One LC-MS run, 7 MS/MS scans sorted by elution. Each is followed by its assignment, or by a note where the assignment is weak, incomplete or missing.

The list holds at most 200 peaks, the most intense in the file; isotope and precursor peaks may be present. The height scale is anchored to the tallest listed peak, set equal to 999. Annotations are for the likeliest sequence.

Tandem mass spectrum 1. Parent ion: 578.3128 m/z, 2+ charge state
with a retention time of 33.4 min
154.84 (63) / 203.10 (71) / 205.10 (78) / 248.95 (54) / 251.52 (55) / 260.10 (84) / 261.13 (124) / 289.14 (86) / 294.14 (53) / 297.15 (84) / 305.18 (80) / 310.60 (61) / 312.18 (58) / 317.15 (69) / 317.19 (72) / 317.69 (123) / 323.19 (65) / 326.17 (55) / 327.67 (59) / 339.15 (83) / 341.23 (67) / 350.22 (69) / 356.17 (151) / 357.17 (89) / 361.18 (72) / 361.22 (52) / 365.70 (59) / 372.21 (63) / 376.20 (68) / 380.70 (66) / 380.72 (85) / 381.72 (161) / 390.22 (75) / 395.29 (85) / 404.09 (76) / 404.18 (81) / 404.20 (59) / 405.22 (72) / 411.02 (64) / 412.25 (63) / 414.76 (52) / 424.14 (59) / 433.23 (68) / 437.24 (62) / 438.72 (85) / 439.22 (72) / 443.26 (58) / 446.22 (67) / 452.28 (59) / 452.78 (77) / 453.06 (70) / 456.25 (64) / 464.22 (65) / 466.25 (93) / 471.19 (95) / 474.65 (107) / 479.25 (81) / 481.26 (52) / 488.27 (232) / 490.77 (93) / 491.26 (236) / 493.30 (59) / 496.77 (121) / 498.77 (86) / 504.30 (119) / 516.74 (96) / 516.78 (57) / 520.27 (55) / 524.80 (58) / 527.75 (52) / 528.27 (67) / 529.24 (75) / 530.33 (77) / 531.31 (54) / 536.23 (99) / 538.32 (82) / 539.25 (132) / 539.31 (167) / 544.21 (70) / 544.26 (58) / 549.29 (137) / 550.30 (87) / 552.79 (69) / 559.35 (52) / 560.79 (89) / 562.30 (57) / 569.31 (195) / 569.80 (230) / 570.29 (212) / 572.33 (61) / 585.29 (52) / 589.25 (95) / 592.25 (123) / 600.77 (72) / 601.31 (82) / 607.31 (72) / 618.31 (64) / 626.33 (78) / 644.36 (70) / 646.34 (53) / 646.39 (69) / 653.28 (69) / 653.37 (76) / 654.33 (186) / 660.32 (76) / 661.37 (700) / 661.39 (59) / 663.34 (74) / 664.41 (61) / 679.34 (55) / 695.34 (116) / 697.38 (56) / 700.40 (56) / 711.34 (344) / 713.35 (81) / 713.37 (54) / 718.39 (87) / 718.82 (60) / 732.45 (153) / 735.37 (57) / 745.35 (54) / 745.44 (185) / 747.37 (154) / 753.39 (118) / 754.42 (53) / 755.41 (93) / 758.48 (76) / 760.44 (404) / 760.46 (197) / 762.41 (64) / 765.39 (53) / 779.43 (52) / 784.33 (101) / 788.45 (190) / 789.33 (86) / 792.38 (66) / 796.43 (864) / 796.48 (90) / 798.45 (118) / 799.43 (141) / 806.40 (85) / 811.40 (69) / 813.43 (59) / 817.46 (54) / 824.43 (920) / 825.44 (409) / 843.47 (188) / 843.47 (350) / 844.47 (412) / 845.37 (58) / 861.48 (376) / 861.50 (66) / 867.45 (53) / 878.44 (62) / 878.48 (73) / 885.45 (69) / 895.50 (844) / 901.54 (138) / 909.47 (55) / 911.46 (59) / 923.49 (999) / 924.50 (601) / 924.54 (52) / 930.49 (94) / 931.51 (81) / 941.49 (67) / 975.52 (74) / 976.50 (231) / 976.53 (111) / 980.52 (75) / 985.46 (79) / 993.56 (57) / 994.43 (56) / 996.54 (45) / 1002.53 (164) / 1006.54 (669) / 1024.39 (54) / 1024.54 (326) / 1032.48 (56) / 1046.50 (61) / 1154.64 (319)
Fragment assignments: none made
Assignment: unassigned

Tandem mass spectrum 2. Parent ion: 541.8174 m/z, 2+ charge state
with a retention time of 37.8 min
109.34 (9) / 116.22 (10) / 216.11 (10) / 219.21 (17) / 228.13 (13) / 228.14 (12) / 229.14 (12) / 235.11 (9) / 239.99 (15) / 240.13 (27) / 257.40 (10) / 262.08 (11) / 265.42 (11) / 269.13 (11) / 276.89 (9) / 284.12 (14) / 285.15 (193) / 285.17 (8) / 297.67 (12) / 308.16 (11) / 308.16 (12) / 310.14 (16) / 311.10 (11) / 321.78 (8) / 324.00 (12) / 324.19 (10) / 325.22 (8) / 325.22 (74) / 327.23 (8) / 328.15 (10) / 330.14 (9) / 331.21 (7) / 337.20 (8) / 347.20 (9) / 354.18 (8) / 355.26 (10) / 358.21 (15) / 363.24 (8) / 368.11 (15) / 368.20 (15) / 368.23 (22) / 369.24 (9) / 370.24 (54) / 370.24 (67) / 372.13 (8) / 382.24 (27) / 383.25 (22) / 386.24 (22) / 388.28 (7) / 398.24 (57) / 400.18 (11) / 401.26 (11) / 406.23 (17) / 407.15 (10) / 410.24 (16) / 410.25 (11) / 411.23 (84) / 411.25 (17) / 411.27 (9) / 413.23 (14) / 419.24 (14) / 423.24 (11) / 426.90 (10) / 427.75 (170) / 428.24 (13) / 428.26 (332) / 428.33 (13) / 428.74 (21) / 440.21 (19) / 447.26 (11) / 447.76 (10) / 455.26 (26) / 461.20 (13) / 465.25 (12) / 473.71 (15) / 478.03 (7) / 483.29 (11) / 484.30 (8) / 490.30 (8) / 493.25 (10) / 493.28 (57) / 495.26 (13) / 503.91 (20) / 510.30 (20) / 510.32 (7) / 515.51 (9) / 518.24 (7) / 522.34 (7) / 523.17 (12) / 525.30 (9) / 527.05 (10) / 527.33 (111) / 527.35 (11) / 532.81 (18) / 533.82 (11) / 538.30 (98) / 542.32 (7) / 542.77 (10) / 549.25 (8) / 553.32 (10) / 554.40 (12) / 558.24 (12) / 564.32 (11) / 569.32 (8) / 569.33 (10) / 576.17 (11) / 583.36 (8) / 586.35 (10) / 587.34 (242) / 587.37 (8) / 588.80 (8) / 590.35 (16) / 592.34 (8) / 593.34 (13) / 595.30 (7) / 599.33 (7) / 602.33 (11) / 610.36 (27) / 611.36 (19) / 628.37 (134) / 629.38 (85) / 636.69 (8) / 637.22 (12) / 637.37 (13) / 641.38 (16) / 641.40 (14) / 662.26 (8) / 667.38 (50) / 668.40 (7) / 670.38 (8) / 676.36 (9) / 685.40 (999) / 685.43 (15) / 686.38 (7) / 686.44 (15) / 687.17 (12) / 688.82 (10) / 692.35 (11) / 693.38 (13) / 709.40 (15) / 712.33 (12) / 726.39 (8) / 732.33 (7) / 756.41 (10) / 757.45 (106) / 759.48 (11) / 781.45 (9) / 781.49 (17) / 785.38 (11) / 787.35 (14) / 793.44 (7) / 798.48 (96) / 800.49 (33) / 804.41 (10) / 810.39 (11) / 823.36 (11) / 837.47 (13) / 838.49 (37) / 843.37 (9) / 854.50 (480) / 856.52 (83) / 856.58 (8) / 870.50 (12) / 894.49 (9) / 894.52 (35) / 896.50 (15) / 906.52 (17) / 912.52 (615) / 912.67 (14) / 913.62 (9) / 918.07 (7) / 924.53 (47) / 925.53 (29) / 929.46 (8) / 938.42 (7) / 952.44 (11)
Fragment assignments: none made
Assignment: unknown

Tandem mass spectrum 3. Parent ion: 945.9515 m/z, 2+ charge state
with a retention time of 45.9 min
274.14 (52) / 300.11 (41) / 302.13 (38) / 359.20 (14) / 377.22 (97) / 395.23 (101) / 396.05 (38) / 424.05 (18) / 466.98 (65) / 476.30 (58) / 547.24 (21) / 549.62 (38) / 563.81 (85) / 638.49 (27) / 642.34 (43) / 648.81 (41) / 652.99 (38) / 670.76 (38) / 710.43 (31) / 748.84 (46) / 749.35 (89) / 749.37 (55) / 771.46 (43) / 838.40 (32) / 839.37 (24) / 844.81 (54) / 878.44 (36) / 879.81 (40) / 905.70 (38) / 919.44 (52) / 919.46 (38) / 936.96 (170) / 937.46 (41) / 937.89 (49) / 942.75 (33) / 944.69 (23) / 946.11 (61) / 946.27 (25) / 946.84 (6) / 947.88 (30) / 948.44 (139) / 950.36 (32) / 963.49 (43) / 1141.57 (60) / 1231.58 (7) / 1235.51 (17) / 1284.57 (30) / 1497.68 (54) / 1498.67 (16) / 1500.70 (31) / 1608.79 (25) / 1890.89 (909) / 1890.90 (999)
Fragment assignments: 359.20 y3; 377.22 b4-18; 395.23 b4; 748.84 y15^2+; 838.40 b9; 936.96 parent-18^2+; 937.46 parent-18^2+ isotope; 1284.57 y13; 1890.89 parent
Assignment: TPPVPDSGSANGSFFAPSR
Chance of being right: 50%
Other candidates: none

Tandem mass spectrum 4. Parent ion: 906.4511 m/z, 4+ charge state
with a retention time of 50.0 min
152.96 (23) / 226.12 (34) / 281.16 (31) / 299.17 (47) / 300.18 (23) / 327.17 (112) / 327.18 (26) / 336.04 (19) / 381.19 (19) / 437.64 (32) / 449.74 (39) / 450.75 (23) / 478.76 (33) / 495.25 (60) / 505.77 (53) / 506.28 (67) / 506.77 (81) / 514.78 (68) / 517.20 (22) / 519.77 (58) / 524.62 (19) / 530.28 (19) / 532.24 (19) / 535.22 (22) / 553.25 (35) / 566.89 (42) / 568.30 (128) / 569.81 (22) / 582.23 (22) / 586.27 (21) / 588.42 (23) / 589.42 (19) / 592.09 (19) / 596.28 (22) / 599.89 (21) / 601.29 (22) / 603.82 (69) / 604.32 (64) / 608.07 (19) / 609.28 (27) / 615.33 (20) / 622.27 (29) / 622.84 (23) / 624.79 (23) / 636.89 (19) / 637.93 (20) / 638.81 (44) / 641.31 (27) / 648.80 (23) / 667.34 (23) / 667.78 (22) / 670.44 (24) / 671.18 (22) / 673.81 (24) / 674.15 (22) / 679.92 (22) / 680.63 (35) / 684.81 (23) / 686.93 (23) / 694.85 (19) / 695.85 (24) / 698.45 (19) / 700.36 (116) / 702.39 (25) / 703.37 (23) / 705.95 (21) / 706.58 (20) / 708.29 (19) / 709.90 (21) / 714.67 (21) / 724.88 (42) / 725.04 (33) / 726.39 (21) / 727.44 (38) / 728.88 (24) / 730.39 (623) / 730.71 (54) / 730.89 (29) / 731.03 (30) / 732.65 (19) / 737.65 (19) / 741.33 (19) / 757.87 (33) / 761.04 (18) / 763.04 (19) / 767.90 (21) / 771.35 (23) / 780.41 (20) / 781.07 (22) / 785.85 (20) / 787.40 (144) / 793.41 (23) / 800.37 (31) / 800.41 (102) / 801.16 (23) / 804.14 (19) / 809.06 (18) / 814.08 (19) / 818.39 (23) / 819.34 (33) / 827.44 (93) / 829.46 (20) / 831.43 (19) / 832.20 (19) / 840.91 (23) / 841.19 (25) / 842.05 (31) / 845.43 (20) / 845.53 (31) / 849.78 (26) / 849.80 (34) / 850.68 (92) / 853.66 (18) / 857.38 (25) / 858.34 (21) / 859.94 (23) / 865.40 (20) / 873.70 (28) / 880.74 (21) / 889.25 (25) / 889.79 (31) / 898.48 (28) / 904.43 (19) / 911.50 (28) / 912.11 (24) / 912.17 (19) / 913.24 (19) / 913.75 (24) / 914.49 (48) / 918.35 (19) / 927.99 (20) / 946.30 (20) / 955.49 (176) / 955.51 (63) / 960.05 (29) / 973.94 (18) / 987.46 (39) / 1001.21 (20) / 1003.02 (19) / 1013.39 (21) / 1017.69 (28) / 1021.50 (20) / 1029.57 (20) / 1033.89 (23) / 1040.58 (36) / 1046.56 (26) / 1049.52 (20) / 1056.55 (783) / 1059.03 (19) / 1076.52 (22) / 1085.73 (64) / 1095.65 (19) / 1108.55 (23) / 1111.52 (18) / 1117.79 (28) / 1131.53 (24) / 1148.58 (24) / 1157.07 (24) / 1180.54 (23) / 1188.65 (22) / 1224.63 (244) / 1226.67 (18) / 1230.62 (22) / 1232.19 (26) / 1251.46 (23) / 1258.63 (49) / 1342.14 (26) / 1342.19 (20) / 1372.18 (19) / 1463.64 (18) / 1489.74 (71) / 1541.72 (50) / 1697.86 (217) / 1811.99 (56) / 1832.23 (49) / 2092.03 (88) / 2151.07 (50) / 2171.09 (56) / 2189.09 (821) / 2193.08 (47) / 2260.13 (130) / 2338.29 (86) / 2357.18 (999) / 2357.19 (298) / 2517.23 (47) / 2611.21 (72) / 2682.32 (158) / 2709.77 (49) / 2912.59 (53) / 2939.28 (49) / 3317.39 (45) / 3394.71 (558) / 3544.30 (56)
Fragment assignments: none made
Assignment: unassigned

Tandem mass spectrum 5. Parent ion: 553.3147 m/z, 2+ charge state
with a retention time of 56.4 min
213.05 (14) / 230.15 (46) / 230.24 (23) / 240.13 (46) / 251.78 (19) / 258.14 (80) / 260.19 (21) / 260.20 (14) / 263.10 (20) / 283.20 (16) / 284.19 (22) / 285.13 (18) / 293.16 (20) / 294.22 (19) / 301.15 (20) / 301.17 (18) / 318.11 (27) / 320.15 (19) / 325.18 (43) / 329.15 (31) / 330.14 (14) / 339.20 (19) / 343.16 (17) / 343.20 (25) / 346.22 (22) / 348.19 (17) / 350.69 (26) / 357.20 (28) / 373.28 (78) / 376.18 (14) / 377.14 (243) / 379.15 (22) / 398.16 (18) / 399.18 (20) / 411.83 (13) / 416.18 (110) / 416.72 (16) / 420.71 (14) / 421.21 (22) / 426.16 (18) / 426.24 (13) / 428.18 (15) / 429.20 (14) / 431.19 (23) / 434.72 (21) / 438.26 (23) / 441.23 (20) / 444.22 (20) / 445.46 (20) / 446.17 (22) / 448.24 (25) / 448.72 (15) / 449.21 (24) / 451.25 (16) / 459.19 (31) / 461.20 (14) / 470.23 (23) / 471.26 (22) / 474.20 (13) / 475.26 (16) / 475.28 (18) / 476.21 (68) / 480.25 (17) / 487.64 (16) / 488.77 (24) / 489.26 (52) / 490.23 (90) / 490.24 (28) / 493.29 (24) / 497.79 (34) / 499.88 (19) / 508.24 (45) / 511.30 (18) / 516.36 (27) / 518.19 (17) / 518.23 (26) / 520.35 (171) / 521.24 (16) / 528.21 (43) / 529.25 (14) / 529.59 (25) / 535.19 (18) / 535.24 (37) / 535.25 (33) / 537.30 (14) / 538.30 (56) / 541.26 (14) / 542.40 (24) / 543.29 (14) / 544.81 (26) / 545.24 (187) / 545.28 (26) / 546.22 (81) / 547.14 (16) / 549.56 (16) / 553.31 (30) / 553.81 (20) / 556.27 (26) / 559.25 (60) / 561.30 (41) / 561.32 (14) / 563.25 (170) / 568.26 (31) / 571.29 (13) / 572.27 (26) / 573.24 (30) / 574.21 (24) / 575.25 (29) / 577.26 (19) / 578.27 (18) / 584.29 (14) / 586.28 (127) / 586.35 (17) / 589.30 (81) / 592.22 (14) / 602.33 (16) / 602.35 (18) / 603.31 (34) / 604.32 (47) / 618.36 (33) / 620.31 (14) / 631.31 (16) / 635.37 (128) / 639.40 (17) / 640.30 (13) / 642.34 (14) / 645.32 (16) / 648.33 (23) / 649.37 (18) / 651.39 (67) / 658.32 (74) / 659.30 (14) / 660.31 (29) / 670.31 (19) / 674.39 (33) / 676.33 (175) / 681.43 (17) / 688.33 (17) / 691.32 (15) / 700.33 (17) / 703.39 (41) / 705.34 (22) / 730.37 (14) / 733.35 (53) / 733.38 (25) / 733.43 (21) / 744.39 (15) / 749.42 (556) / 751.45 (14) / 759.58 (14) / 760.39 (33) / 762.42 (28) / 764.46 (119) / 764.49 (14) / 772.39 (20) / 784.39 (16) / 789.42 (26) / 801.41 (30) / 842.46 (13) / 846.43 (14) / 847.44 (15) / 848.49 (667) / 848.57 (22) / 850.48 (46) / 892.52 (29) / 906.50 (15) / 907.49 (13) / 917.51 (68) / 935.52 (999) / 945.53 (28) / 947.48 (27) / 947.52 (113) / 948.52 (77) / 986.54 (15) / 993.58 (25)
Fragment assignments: none made
Assignment: unidentified

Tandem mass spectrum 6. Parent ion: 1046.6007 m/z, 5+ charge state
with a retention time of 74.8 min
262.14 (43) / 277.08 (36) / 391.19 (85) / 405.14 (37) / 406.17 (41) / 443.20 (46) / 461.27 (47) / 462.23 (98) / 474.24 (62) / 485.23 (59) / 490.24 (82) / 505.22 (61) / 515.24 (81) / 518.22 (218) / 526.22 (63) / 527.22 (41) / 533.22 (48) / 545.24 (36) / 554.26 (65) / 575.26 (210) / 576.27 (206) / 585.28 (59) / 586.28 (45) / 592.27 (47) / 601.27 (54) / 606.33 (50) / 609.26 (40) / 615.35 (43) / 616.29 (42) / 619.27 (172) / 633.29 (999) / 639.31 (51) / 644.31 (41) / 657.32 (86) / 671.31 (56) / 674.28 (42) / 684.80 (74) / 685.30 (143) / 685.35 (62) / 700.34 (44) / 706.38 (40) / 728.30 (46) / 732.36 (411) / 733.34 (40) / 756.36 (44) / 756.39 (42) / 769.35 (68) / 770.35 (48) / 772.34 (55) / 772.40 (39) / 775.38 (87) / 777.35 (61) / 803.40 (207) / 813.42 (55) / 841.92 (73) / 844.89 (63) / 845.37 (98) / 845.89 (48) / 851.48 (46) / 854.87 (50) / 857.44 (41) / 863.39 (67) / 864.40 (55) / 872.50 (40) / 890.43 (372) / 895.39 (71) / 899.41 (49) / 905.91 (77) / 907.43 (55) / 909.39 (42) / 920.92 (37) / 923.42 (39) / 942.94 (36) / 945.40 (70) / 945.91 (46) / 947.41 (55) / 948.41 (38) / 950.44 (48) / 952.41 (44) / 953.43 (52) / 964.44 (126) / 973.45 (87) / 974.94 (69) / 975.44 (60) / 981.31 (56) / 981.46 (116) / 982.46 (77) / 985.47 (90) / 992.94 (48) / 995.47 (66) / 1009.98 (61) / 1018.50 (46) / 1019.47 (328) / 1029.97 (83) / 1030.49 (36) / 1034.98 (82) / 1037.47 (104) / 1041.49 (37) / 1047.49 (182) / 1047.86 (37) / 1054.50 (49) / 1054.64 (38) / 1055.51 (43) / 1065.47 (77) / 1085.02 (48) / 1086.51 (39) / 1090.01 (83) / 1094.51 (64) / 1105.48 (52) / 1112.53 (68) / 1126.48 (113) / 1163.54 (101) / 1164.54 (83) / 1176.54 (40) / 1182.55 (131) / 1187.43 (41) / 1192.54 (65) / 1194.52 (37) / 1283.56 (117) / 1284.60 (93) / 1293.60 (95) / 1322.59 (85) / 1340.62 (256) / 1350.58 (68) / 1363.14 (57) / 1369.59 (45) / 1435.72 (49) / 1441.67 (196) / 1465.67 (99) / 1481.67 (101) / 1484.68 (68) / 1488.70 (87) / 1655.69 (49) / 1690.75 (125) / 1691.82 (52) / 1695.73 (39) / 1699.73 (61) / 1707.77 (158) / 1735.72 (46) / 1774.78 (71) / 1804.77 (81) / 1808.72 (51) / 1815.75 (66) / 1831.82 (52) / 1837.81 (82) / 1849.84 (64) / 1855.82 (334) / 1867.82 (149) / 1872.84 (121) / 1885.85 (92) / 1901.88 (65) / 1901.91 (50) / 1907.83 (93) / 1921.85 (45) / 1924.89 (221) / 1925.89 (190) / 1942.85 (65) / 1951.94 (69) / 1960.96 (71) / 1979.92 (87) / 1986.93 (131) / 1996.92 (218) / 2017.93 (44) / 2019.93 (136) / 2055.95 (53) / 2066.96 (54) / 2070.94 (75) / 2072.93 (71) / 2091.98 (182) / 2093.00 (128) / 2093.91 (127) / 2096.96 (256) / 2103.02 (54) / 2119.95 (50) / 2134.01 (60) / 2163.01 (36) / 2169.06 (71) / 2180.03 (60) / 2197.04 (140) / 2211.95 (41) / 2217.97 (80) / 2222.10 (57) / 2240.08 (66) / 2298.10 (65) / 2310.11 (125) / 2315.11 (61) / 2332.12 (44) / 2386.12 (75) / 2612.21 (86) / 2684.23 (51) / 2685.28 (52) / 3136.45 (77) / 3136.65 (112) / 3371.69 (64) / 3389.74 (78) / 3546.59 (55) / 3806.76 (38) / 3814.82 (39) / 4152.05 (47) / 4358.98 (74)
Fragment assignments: none made
Assignment: unassigned

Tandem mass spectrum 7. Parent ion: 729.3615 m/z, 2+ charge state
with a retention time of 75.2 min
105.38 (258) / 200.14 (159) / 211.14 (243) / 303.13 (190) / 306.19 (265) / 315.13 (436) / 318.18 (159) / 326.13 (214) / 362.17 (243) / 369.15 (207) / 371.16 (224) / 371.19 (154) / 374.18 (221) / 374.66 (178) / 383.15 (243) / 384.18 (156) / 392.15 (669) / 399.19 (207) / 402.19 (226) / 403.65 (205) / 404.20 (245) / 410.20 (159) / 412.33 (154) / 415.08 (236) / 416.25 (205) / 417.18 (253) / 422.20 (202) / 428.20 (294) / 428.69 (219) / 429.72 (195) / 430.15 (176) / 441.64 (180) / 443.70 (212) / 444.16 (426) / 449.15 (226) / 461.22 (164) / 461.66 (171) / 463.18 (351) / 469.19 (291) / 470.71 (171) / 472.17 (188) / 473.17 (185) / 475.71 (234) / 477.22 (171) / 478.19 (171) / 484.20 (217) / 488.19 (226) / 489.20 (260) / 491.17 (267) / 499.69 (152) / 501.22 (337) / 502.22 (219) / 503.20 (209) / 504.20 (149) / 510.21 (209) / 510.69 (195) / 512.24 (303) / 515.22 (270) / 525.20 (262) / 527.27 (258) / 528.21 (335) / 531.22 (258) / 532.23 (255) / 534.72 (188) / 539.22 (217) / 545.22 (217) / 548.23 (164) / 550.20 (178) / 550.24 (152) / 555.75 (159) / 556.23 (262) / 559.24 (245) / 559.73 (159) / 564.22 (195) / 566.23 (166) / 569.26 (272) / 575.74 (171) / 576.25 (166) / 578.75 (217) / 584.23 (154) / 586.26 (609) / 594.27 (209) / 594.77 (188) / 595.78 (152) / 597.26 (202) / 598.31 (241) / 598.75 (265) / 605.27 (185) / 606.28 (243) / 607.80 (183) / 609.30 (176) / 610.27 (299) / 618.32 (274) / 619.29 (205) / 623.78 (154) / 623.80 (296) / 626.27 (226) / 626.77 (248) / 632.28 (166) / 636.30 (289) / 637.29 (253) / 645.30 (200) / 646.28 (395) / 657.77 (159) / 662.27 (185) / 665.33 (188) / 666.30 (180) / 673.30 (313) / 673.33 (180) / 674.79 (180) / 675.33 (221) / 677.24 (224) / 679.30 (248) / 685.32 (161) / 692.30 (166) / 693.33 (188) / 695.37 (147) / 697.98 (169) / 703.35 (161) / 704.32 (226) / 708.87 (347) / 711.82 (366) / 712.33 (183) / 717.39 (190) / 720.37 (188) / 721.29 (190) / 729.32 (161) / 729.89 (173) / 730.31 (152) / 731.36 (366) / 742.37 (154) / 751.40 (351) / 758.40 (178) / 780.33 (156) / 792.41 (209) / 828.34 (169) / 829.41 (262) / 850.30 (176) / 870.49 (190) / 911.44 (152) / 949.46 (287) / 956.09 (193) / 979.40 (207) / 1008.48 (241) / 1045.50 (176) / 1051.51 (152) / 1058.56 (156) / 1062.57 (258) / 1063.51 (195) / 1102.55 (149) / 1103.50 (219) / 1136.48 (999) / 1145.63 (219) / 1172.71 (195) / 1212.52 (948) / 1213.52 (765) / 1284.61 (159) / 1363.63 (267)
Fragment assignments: none made
Assignment: no peptide assigned

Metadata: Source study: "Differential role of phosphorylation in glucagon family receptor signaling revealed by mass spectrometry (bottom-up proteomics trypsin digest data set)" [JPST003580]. The sample was prepared from Homo sapiens. FreeStyle 293-F lysates; anti-FLAG (or streptavidin) enrichment on AssayMap Bravo; reduction, alkylation, trypsin/Lys-C digest; nanoElute C18 80 min gradient on timsTOF Pro, DDA-PASEF and DIA-PASEF; Mascot search and Skyline quantification. The sample: strain: FreeStyle 293-F; material: cells; treatment: biotinylated GCGR antagonist; dose: 1 µM; time: 10 min. The peptides result from digestion with trypsin.